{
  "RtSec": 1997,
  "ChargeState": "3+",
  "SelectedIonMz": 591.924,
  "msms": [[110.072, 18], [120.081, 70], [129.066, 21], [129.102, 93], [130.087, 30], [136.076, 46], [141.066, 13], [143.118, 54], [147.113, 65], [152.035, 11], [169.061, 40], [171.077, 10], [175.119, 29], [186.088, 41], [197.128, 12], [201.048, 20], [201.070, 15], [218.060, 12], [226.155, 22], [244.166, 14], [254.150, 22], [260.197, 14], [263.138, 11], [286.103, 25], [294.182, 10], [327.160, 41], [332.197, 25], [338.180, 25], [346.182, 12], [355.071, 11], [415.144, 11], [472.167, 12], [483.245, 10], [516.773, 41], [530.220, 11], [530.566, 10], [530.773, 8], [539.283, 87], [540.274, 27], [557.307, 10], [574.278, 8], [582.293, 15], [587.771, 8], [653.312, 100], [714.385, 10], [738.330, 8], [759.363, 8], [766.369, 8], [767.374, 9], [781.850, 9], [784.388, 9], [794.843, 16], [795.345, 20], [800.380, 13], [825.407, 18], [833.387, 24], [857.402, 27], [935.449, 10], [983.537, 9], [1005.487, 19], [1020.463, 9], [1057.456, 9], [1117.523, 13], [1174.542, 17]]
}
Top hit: GQP[+15.9949]GDEGPYGFP[+15.9949]GHNGR (0.75); something unlisted (0.25)
Neutral mass: 1772.750 Da
Assignments:
mz,ion
653.31,y6
120.08,imm(F)
136.08,imm(Y)
186.09,b2
327.16,y6²⁺
169.06,b2-NH3
175.12,y1
857.40,y8
286.10,internal-P[+15.9949]GD
795.35,y15²⁺ iso1
110.07,imm(H)
1174.54,y11
794.84,y15²⁺
1117.52,y10
800.38,y7
346.18,y3
472.17,internal-P[+15.9949]GDEG
415.14,internal-P[+15.9949]GDE
483.25,y4
1020.46,y9
587.77,y11²⁺

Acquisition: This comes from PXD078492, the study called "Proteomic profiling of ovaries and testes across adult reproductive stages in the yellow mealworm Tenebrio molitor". Material from Tenebrio molitor was analysed. Conditions of this sample: material: ovary; time: 1 days post-eclosion. Protein cleavage by trypsin. The instrument was Q Exactive HF, and the fragmentation method was HCD.